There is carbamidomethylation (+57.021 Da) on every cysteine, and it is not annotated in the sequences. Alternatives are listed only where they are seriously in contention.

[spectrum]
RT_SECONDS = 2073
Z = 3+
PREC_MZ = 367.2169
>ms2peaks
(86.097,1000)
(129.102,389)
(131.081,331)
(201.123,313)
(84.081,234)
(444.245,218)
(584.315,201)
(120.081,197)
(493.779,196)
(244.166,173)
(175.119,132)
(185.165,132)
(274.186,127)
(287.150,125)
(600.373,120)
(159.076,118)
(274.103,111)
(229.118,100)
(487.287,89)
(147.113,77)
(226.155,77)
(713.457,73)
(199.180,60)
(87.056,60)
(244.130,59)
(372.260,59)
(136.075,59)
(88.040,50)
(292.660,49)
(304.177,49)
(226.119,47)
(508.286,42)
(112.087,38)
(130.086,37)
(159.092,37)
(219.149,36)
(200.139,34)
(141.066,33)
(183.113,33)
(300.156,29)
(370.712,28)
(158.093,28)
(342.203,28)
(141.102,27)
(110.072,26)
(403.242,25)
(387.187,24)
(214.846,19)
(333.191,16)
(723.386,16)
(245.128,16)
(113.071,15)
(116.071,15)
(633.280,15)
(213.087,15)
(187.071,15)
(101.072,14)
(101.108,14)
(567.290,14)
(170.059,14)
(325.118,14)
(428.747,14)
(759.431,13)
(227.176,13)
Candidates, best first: {"SADLLIDKPK": 0.99}
Modified residues: none
Elemental formula: C49H86N12O16
Theoretical neutral mass: 1098.6285 Da
Observed mass: 1098.629 Da
Order not fixed by the main ion series: S1-A2
Peak annotations: {"147.113": "y1", "244.166": "y2", "372.260": "y3", "487.287": "y4", "600.373": "y5", "713.457": "y6", "159.076": "b2", "274.103": "b3", "387.187": "b4", "428.747": "b8++", "129.102": "y1-H2O", "130.086": "y1-NH3", "226.155": "y2-H2O", "141.066": "b2-H2O", "131.081": "a2", "300.156": "int. ADL", "342.203": "int. DLL", "84.081": "imm. K-NH3", "86.097": "imm. L/I", "88.040": "imm. D", "101.108": "imm. K"}

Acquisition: organism=Dreissena polymorpha. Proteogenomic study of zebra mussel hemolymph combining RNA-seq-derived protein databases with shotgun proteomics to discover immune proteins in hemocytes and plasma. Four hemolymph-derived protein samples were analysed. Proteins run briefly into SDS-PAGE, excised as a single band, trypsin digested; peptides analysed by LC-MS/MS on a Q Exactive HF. The peptides result from digestion with trypsin.